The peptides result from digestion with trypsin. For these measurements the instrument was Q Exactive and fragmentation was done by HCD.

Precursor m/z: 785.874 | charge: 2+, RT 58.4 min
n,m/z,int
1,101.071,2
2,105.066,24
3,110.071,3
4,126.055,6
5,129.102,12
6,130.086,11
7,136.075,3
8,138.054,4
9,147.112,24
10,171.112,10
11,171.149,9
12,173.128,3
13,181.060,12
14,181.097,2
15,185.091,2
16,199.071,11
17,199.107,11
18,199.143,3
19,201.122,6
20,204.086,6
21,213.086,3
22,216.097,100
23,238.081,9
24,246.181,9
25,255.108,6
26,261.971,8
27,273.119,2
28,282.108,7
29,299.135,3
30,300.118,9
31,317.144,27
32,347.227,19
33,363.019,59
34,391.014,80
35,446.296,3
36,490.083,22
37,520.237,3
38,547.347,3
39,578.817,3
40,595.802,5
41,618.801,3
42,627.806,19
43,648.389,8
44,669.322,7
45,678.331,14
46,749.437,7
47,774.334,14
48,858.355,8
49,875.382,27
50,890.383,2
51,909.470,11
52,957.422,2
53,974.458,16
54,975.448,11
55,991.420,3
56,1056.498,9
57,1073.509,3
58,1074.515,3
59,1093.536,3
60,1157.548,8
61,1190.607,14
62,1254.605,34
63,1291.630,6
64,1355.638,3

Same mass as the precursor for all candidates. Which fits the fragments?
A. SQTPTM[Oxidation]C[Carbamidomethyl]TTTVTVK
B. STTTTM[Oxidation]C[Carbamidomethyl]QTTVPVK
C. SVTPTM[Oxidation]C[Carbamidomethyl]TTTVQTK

Best fit: A
Number of matched b and y ions: 16 for A, 2 for B and 1 for C.

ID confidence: very high
Labelled peaks:
immonium Q: 101.071
y1-H2O: 129.102
y1-NH3: 130.086
y1: 147.112
TP-CO internal: 171.112
TV-CO internal: 173.128
TP-H2O internal: 181.097
b2-NH3: 199.071
TP internal: 199.107
TV internal: 201.122
b2: 216.097
y2: 246.181
b3-H2O: 299.135
b3-NH3: 300.118
b3: 317.144
y3: 347.227
y4: 446.296
y9-NH3²⁺: 520.237
y5: 547.347
y11-CH4SO²⁺: 595.802
y11-H2O²⁺: 618.801
y11²⁺: 627.806
y6: 648.389
y12-H2O²⁺: 669.322
y12²⁺: 678.331
y7: 749.437
y8: 909.470
y9: 1056.498
y10: 1157.548
y11-CH4SO: 1190.607
y11: 1254.605
y12: 1355.638